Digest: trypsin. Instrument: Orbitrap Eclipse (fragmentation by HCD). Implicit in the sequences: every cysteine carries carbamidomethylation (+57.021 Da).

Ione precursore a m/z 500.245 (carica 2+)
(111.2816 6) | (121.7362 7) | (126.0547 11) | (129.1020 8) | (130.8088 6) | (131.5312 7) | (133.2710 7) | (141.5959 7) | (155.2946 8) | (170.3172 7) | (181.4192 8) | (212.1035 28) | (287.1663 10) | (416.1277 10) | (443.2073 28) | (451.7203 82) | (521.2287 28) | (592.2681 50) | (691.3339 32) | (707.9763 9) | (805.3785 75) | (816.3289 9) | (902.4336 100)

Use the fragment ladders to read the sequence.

Precursor m/z 500.245, charge 2+, neutral mass 998.475 Da.

Stepping through the y ions from the C-terminus, beginning from water plus a proton (19.018):
y? 521.2287: +502.2109 = unidentified residues
y? 592.2681: +71.0394 = A
y? 691.3339: +99.0658 = V
y? 805.3785: +114.0446 = N
y? 902.4336: +97.0551 = P
Whole peptide (MH+) minus the last y ion: 97.05 = P

Result: PPNVA[gap 502.2109], incomplete where a mass is shown.

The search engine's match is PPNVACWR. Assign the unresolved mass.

502.2109 Da is C[+57.0215]WR, whose residues add up to 502.211.
Total: 998.476 Da calculated, 998.475 Da from the precursor.

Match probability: 0.99
Peak identities:
* 902.4336 = y7
* 451.7203 = y7²⁺
* 805.3785 = y6
* 592.2681 = y4
* 691.3339 = y5
* 521.2287 = y3
* 443.2073 = y7-NH3²⁺
* 212.1035 = int PN